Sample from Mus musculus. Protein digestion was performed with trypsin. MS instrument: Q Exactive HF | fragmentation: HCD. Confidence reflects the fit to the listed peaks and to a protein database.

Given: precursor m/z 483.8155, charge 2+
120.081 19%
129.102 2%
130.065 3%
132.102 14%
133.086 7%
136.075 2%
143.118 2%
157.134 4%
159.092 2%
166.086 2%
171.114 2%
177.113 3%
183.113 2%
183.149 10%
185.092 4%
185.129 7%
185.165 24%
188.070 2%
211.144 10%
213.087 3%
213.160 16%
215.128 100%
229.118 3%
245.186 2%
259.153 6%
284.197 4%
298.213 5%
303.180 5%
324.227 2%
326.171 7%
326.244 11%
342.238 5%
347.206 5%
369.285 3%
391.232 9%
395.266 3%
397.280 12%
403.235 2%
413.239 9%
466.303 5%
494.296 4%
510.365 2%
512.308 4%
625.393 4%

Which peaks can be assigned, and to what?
{"132.102": "y_1 +L", "245.186": "y_2 +L", "342.238": "y_3 +P", "213.160": "b_2 +LV", "326.244": "b_3 +L", "397.280": "b_4 +A", "510.365": "b_5 +I", "625.393": "b_6 +D", "324.227": "y_3-H2O", "185.165": "a_2", "369.285": "a_4", "284.197": "int VLA", "298.213": "int LAI", "326.171": "int IDP", "413.239": "int LAID"}

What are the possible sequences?
LVLAIDPLL [firm, 99%]

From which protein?
Pyridine nucleotide-disulfide oxidoreductase domain-containing protein 2 (Pyroxd2, Q3U4I7), residues 169 to 177.

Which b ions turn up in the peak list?
b2, b3, b4, b5 and b6.

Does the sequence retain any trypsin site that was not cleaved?
None present.

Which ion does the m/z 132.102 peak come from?
The ion y_1 gives the peak at m/z 132.102; it corresponds to the last residue (L), charge 1+.